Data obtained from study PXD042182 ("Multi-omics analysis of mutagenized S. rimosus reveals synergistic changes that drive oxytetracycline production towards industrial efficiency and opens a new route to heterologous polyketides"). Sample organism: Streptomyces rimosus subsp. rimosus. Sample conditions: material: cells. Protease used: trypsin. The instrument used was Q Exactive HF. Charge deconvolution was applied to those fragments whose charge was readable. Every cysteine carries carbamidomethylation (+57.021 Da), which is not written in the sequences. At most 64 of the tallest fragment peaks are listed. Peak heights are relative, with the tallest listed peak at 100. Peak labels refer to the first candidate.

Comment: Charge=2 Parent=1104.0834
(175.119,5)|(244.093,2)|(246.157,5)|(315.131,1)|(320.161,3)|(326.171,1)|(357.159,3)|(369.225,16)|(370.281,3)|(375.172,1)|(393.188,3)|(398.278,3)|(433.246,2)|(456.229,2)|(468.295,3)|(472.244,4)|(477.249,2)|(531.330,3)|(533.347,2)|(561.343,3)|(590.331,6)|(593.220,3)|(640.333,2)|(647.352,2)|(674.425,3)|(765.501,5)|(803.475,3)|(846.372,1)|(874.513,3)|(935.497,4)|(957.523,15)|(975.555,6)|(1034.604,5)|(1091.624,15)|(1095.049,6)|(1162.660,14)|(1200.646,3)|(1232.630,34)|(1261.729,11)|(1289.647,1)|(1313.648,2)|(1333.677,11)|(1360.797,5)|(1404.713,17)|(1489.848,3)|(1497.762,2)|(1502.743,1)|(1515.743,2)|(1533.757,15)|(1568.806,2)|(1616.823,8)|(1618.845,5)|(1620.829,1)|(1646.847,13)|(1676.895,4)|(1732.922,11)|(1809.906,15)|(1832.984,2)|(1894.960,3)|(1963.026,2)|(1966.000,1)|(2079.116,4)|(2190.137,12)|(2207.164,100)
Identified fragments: 175.119: y1 | 315.131: internal QEG | 320.161: internal GVY | 370.281: a4 | 398.278: b4 | 433.246: internal LGVY | 531.330: y5 | 533.347: a5 | 561.343: b5 | 674.425: b6 | 803.475: b7 | 874.513: b8 | 935.497: y8 | 975.555: b9 | 1232.630: y11 | 1333.677: y12 | 1404.713: y13 | 1515.743: y14-H2O | 1533.757: y14 | 1646.847: y15 | 1809.906: y16 | 1966.000: y18
Proposed peptide: KLGVYLEATPAEFQEGLVSR
Certainty: 90%
Modified residues: none; Formula: C100H159N25O31; Precursor mass error: -5.0 ppm; Cleavages seen: 10 of 19; Protein: Uncharacterized protein (SRIMR7_33825, A0ABY3Z9Z1); Stretches of unproven order: K1-L2, G3-V4, P10-E12, F13-E15, G16-S19